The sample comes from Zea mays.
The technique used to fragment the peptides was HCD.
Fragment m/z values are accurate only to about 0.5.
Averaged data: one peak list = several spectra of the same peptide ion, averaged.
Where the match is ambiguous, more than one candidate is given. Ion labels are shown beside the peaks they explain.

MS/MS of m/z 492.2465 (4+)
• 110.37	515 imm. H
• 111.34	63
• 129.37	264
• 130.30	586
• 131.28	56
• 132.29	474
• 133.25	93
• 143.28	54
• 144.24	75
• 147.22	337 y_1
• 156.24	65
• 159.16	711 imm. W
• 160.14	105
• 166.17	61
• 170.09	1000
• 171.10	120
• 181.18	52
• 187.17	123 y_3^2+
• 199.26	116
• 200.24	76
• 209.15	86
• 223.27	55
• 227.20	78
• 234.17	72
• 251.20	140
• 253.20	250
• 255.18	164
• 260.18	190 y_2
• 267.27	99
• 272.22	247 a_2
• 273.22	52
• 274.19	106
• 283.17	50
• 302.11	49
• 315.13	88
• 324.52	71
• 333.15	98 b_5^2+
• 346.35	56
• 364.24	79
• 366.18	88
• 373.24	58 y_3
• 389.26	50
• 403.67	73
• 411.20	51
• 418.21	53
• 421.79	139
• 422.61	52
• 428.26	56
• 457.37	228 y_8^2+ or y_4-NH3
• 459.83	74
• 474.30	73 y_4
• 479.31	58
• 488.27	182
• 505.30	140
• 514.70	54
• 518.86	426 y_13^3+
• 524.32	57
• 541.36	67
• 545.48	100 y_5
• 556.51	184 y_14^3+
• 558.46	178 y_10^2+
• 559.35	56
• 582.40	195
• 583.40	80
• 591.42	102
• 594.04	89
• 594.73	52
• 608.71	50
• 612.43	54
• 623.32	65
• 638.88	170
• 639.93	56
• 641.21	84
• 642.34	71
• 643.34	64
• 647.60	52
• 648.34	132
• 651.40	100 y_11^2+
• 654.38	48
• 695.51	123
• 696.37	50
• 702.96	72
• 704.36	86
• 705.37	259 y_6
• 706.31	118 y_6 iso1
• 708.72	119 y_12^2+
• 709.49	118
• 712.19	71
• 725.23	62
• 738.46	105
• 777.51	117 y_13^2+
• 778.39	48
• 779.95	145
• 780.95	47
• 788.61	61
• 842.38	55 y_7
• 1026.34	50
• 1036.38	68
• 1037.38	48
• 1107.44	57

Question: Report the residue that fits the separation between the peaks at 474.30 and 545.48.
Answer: Observed 71.18, residue mass 71.04, matched to alanine (A).

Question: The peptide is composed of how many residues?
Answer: Residues: 16.

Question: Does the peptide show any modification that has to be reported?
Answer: Yes, this peptide has carbamidomethylation on C11.

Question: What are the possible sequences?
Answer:
#1 WILHDWSDAHC[+57.0215]ATLLK [99%]

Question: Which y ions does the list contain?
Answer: y1, y2, y3, y4, y5, y6, y7, y10, y11, y12, y13 and y14.

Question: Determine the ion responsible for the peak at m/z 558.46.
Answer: The signal at m/z 558.46 corresponds to y_10^2+, namely the last 10 residues (SDAHCATLLK), charge 2+.